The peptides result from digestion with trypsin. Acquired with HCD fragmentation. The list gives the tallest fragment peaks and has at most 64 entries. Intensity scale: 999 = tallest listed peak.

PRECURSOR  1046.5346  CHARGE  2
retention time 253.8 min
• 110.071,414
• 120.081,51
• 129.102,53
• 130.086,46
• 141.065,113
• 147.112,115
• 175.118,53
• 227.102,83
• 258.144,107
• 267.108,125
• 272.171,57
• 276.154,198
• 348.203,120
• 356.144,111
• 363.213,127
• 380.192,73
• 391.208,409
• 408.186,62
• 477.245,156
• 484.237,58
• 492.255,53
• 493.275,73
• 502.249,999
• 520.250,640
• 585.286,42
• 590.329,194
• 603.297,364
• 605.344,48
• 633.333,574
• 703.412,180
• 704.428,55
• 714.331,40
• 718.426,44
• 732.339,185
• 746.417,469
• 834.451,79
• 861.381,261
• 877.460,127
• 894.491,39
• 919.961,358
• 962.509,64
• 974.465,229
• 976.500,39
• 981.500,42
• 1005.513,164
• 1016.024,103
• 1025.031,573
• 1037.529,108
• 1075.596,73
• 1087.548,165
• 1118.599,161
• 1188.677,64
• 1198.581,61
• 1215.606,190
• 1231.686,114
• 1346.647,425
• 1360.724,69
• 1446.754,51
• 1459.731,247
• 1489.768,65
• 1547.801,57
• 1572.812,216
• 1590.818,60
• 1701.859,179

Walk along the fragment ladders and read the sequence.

The neutral mass of the precursor (m/z 1046.5346, 2+) is 2091.055 Da.

We read the y series from the C-terminus, starting from water plus a proton (19.018):
y1 147.112: +128.094 = K
y2 276.154: +129.042 = E
y4 502.249: +226.095 = perhaps E + P (order unknown)
y5 603.297: +101.048 = T
y6 732.339: +129.042 = E
y7 861.381: +129.042 = E
y8 974.465: +113.084 = L/I
y9 1087.548: +113.083 = L/I
y10 1215.606: +128.058 = Q
y11 1346.647: +131.041 = M
y12 1459.731: +113.084 = L/I
y13 1572.812: +113.081 = L/I
y14 1701.859: +129.047 = E
Delta mass, final y ion to intact peptide (MH+): 390.20 = a stretch of undetermined residues

Stepping through the b ions from the N-terminus, beginning from a proton (1.007):
b1 141.065: +140.058 = P with the terminal +43.01
b3 391.208: +250.143 = perhaps H + L/I (order unknown)
b4 520.250: +129.042 = E
b5 633.333: +113.083 = L/I
b6 746.417: +113.084 = L/I
b7 877.460: +131.043 = M
b8 1005.513: +128.053 = Q
b9 1118.599: +113.086 = L/I
b10 1231.686: +113.087 = L/I
b11 1360.724: +129.038 = E
b12 1489.768: +129.044 = E
b13 1590.818: +101.050 = T

The steps fix (carb)-P{250.143}ELLMQLLEET{226.095}EK, where a mass stands for residues that they leave open. L stands for leucine or isoleucine, which have the same mass.

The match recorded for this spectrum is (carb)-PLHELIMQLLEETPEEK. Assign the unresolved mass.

- LH: calculated 250.143, observed 250.143
- PE: calculated 226.095, observed 226.095
Peptide mass: 2091.056 Da (calculated).

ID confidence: high
Peak labels:
  110.071 imm. H
  129.102 y1-H2O
  130.086 y1-NH3
  141.065 b1
  147.112 y1
  227.102 internal PE
  258.144 y2-H2O
  267.108 internal HE
  276.154 y2
  356.144 internal PEE
  363.213 a3
  380.192 internal LHE
  391.208 b3
  484.237 y4-H2O
  492.255 a4
  493.275 internal LHEL
  502.249 y4
  520.250 b4
  585.286 y5-H2O
  603.297 y5
  633.333 b5
  714.331 y6-H2O
  718.426 a6
  732.339 y6
  746.417 b6
  861.381 y7
  877.460 b7
  919.961 y15(2+)
  974.465 y8
  976.500 y16(2+)
  1005.513 b8
  1037.529 precursor-H2O(2+)
  1087.548 y9
  1118.599 b9
  1198.581 y10-NH3
  1215.606 y10
  1231.686 b10
  1346.647 y11
  1360.724 b11
  1459.731 y12
  1489.768 b12
  1572.812 y13
  1590.818 b13
  1701.859 y14